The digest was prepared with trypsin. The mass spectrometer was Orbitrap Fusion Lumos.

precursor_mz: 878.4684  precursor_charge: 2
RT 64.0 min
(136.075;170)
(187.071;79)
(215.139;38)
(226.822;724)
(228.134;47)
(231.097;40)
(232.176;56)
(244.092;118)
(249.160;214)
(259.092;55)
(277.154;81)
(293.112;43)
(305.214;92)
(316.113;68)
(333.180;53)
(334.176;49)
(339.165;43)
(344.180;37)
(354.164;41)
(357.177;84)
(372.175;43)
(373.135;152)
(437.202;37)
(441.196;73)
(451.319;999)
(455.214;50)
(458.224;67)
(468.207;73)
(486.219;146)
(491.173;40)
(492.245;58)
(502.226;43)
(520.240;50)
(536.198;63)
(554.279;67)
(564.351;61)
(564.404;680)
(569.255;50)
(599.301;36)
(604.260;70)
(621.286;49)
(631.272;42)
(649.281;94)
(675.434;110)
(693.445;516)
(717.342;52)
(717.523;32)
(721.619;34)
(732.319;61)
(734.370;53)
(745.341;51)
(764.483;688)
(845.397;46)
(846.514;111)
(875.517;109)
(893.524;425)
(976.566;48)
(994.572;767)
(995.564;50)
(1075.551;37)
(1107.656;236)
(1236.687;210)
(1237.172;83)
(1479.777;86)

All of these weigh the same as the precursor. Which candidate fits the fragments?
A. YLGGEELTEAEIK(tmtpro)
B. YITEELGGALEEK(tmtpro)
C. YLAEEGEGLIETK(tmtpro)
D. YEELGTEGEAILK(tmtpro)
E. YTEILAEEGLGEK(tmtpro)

A fits best. b and y ions that find a matching peak: 13 for A, 4 for B, 4 for C, 3 for D and 1 for E.

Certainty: 99%
Peaks accounted for: 136.075 = Imm-Y | 187.071 = int. GE | 215.139 = int. LT | 228.134 = int. LGG | 231.097 = int. TE | 244.092 = int. GGE | 249.160 = a2+ | 259.092 = int. EE | 277.154 = b2+ | 305.214 = cleaved tag | 316.113 = int. GEE | 334.176 = b3+ | 344.180 = int. ELT | 354.164 = int. EEL-H2O | 357.177 = int. LGGE | 372.175 = int. EEL | 373.135 = int. GGEE | 451.319 = y1+ | 492.245 = a5+ | 502.226 = b5-H2O+ | 520.240 = b5+ | 564.404 = y2+ | 621.286 = a6+ | 631.272 = b6-H2O+ | 649.281 = b6+ | 675.434 = y3-H2O+ | 693.445 = y3+ | 764.483 = y4+ | 845.397 = b8-H2O+ | 875.517 = y5-H2O+ | 893.524 = y5+ | 976.566 = y6-H2O+ | 994.572 = y6+ | 1107.656 = y7+ | 1236.687 = y8+ | 1479.777 = y11+